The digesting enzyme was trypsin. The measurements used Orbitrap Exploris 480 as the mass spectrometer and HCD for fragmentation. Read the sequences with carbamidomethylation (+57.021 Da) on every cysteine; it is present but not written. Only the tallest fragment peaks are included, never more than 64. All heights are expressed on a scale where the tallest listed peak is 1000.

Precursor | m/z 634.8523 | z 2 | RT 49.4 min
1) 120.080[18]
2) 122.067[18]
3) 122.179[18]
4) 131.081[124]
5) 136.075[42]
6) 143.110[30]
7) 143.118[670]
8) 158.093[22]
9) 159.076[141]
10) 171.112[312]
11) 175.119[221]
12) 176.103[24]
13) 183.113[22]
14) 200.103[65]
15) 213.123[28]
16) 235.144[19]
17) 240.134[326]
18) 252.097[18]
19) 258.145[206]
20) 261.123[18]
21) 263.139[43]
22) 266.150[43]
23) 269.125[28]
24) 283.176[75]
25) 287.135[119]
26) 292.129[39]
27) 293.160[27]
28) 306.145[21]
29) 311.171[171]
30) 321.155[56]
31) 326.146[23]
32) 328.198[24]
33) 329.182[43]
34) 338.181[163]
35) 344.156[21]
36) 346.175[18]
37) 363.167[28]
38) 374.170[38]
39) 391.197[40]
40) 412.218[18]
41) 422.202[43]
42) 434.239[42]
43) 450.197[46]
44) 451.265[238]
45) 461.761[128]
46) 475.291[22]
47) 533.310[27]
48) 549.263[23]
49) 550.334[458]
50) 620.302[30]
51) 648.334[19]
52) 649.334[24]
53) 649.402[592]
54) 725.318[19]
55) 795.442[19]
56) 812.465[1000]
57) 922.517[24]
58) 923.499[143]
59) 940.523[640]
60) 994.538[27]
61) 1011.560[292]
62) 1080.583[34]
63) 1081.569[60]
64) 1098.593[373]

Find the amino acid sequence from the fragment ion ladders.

The precursor at m/z 634.8523, charge 2+, has a neutral mass of 1267.690 Da.

y series (read from the C-terminus; start 19.018, water plus a proton):
y1 175.119: +156.101 = R
y2 338.181: +163.062 = Y
y3 451.265: +113.084 = L/I
y4 550.334: +99.069 = V
y5 649.402: +99.068 = V
y6 812.465: +163.063 = Y
y7 940.523: +128.058 = Q
y8 1011.560: +71.037 = A
y9 1098.593: +87.033 = S
The last y ion falls 170.10 short of MH+, which corresponds to a gap that fits A + V, or G + L/I (order open)

b series (read from the N-terminus; start 1.007, a proton):
b2 171.112: +170.105 = a gap that fits A + V, or G + L/I (order open)
b3 258.145: +87.033 = S
b4 329.182: +71.037 = A
b6 620.302: +291.120 = a gap that fits Q + Y (order open)

The steps fix <gap 170.105>SAQYVVLYR, where a mass stands for residues that they leave open. Any L could be I.

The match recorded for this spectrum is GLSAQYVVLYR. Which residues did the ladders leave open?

GL weighs 170.106, for the gap of 170.105.
The peptide's calculated mass is 1267.692 Da.

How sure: 0.99
Fragment ions: y6 812.465; a2 143.118; y7 940.523; y5 649.402; y4 550.334; y9 1098.593; b3-H2O 240.134; b2 171.112; y8 1011.560; y3 451.265; y1 175.119; b3 258.145; b4-H2O 311.171; y2 338.181; y7-NH3 923.499; internal SA 159.076; internal SA-CO 131.081; internal SAQ 287.135; internal AQ 200.103; y9-NH3 1081.569; y2-NH3 321.155; internal SAQY 450.197; internal YV 263.139; b4 329.182; y3-NH3 434.239; imm Y 136.075; internal QYV 391.197; internal QY 292.129; y9-H2O 1080.583; b6 620.302; internal SAQ-H2O 269.125; internal AQY 363.167; y4-NH3 533.310; y8-NH3 994.538; internal YVVL 475.291; y1-NH3 158.093; internal YV-CO 235.144; y6-NH3 795.442